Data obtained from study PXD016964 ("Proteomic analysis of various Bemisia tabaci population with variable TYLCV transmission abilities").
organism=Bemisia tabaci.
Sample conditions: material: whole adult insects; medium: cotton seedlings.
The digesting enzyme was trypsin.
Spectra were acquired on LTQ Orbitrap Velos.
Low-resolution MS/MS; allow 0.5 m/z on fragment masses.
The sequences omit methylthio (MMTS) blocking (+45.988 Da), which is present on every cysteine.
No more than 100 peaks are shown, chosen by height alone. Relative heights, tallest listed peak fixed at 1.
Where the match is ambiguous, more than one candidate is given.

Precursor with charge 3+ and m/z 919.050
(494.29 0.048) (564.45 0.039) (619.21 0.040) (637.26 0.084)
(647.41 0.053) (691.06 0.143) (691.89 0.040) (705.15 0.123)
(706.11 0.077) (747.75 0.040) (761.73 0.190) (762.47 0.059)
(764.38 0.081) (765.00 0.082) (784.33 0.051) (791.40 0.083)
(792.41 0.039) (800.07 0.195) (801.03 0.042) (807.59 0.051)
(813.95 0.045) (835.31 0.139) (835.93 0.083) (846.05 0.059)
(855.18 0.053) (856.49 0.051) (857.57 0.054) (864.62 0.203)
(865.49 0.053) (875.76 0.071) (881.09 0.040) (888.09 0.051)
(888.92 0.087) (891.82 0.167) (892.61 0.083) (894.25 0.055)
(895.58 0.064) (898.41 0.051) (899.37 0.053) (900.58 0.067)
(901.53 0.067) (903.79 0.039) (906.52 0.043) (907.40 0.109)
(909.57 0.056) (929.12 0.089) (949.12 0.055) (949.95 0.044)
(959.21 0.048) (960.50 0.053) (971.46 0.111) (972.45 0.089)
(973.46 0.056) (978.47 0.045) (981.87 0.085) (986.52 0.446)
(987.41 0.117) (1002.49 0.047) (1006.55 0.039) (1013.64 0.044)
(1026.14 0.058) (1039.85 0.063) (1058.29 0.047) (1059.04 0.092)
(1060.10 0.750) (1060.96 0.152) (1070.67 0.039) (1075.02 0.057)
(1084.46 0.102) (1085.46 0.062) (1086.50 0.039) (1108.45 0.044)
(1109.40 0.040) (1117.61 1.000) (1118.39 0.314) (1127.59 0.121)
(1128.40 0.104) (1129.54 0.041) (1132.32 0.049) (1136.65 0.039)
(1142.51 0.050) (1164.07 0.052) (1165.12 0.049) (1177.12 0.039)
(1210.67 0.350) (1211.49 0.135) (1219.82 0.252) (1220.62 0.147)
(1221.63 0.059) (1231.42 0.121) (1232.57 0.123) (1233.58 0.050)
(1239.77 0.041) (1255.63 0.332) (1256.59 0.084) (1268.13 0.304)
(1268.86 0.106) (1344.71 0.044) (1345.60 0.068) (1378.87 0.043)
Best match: ACDWDFDEEAFSNVSEEGKDFIR
Posterior probability: 99%
Modified residues: only the fixed ones; Theoretical neutral mass: 2754.1214 Da; Bonds covered: 10 of 22; Order not fixed by the main ion series: A1-C2, N13-R23
Labelled peaks: b5-H2O 619.21; b5 637.26; y11²⁺ 647.41; y12²⁺ 691.06; y13²⁺ 764.38; b6 784.33; y14²⁺ 800.07; y15²⁺ or y7 864.62; b7 899.37; y16²⁺ 929.12; y17²⁺ 986.52; y18²⁺ 1060.10; y19²⁺ 1117.61; y20²⁺ 1210.67; y21²⁺ 1268.13